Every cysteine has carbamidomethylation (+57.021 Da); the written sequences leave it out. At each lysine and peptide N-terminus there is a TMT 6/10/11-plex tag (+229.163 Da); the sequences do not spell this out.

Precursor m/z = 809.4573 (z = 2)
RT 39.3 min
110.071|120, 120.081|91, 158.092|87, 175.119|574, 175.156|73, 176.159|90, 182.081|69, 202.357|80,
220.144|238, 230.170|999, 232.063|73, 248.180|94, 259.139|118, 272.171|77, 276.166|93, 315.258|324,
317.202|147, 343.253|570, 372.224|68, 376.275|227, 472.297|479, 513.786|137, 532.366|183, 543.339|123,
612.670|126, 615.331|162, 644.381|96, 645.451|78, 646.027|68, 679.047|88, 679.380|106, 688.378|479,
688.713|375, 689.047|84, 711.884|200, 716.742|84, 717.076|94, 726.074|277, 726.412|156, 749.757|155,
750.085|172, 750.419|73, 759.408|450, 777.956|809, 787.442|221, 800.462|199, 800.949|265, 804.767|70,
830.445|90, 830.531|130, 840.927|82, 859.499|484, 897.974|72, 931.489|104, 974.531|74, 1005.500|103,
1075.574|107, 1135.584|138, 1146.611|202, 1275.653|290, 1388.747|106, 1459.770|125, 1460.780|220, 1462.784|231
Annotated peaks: y1 = 175.119 | y2 = 276.166 | y8 = 859.499 | y9 = 974.531 | y10 = 1075.574 | y11 = 1146.611 | y12 = 1275.653 | b1 = 343.253 | b2 = 472.297 | b4 = 644.381 | b5 = 759.408 | b6 = 830.445 | b7 = 931.489 | y1-NH3 = 158.092 | y2-NH3 = 259.139 | y3-NH3 = 372.224 | a1 = 315.258 | tag ion = 230.170
Rank 1: IEATDATLNALTR (prob. 0.99)
Error: +4.0 ppm
Backbone bonds with an ion: 9 of 12
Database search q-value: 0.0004
Protein: Glutamyl-tRNA(Gln) amidotransferase subunit A (gatA, A0ABX6NMF5)
Position in protein: 34-46
Precursor neutral mass: 1616.900 Da
Residues the ladder does not order: L8-L11

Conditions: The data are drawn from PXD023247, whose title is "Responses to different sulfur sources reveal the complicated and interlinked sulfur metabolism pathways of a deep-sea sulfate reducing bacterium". Sample from Oceanidesulfovibrio marinus. Conditions of this sample: run type: fraction series; strain: CS1; material: cells. The peptides come from proteins digested with trypsin. MS/MS on Q Exactive Plus, fragmentation by HCD.